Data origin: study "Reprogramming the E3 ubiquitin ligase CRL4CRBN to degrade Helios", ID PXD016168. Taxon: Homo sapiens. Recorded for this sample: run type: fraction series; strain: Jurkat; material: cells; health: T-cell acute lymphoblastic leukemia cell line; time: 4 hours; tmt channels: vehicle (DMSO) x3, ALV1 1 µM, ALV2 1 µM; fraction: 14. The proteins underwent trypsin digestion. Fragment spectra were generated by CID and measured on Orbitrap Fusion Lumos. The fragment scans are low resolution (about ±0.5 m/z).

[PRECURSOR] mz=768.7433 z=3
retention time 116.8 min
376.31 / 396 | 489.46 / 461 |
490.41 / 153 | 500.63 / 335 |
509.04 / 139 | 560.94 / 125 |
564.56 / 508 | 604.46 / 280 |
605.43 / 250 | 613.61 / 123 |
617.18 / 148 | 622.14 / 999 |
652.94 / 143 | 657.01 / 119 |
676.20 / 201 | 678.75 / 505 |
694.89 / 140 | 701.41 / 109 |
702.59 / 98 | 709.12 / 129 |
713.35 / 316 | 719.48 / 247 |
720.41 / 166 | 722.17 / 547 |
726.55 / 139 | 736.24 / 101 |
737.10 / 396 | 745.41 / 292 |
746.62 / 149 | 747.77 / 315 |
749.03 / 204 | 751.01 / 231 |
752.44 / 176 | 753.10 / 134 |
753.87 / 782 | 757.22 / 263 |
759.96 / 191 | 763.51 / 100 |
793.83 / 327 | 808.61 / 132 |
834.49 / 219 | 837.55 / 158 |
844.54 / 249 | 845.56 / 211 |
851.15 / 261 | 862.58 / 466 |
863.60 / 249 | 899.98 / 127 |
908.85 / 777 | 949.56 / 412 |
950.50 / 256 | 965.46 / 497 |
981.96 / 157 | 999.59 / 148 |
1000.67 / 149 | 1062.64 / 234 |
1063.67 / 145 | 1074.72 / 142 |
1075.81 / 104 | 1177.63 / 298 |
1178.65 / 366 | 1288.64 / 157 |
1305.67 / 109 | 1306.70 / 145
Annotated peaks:
* 376.31 = y1
* 489.46 = y2
* 604.46 = y3
* 719.48 = y4
* 834.49 = y5
* 949.56 = y6
* 1062.64 = y7
* 1177.63 = y8
* 1305.67 = y9
* 722.17 = y10²⁺
* 763.51 = b5
* 862.58 = b6
* 999.59 = b7
* 500.63 = b7²⁺
* 564.56 = b8²⁺
* 622.14 = b9²⁺
* 678.75 = b10²⁺
* 736.24 = b11²⁺
* 793.83 = b12²⁺
* 851.15 = b13²⁺
* 908.85 = b14²⁺
* 965.46 = b15²⁺
* 701.41 = y4-H2O
* 1288.64 = y9-NH3
* 844.54 = b6-H2O
* 490.41 = y2 13C
* 863.60 = b6 13C
* 950.50 = y6 13C
* 1063.67 = y7 13C
Rank 1: [TMT6plex]-IYVASVHQDLS[Formyl]DDDIK[TMT6plex] (confidence 90%)
PTMs: a TMT 6/10/11-plex tag on the N-terminus, formylation on S11 and a TMT 6/10/11-plex tag on K16 | Formula: C96[13C]8H164N22[15N]2O34 | Monoisotopic mass: 2303.2051 Da | Precursor error: +1.3 ppm | Share of listed intensity explained: 57% | Backbone bonds with an ion: 11 of 15 | Protein match: Poly(U)-binding-splicing factor PUF60 (PUF60, Q9UHX1) | Organism: Homo sapiens | Residues the ladder does not order: I1-S5